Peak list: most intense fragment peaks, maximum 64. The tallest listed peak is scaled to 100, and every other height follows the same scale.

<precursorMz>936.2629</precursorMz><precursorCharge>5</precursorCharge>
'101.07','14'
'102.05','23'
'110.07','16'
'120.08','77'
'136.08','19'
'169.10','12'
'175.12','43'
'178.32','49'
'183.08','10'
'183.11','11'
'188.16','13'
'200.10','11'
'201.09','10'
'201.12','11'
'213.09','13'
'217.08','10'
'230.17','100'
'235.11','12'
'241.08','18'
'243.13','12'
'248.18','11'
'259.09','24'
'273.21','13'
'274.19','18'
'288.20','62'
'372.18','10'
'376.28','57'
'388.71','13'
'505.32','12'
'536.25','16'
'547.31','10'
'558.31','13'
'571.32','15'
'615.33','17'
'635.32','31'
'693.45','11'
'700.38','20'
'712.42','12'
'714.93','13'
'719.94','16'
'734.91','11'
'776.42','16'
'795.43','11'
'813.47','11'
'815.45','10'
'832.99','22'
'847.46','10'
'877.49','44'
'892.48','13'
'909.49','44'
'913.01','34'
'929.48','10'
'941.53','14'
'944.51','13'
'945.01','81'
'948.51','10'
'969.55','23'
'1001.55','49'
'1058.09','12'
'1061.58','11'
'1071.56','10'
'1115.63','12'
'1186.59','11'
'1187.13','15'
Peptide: [TMT6plex]-M[Oxidation]LGQTPTK[TMT6plex]EELDAIIEEVDEDGSGTIDFEEFLVM[Oxidation]MVR
Certainty: tentative
Next best: [TMT6plex]-M[Oxidation]LGQTPTK[TMT6plex]EELDAIIEEVDEDGSGTIDFEEFLVMM[Oxidation]VR, speculative
The site of the modification is ambiguous.
Protein: Troponin C, skeletal muscle (Tnnc2, P20801); Protein positions: 46-82; Neutral mass: 4676.278 Da
Annotation, taking the likeliest candidate: 175.12 (y1) | 274.19 (y2) | 547.31 (b3) | 776.42 (b5) | 795.43 (b10^2) | 909.49 (b12^2) | 945.01 (b13^2) | 1001.55 (b14^2) | 1058.09 (b15^2) | 1187.13 (b17^2) | 712.42 (b5-64) | 372.18 (EEL internal) | 101.07 (imm. Q) | 102.05 (imm. E) | 120.08 (imm. F) | 230.17 (intact tag)

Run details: Organism(s): Mus musculus. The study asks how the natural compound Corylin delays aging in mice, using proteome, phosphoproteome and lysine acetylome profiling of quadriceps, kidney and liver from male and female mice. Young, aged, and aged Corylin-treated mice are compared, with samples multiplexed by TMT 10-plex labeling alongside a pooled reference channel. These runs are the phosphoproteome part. Experimental condition: strain: C57BL/6J; material: quadriceps muscle; extract: TiO2 phosphopeptide enrichment (acetyl-lysine flow-through); sex: female; mixed groups: young, aged, aged + Corylin, pooled reference. Proteolysis: trypsin. Instrument: Orbitrap Fusion Lumos.